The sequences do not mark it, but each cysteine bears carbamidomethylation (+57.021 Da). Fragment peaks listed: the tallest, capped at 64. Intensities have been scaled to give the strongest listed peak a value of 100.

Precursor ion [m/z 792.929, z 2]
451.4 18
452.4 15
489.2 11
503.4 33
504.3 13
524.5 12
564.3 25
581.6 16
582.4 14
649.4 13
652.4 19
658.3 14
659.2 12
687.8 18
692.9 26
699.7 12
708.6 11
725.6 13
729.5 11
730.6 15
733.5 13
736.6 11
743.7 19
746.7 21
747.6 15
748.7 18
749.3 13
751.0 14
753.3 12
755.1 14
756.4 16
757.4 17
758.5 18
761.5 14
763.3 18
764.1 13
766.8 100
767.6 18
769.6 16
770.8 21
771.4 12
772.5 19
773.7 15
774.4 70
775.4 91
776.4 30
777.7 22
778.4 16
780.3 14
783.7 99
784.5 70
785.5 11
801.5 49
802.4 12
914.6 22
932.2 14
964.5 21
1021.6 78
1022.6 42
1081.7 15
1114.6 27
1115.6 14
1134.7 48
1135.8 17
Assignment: VTHLLGYPTQNVSR
ID confidence: 0.90
Chemical formula: C70H113N21O21; Theoretical neutral mass: 1583.8420 Da; Share of listed intensity explained: 28%; Cleavages seen: 5 of 13
Ion assignments: 783.7 p-H2O(2+), 1021.6 y9, 801.5 y7, 1134.7 y10, 1022.6 y9+i, 564.3 b5, 964.5 y8, 743.7 y13(2+), 451.4 b4, 1135.8 y10+i, 802.4 y7+i

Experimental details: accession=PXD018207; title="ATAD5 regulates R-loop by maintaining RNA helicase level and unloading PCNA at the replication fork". Sample origin: Homo sapiens. Sample conditions: strain: HEK293T; material: nuclear extract; extract: Strep-Tactin pull-down. Enzyme: trypsin. Instrument: Orbitrap Fusion Lumos (fragmentation by CID). Low-resolution MS/MS; allow 0.5 m/z on fragment masses.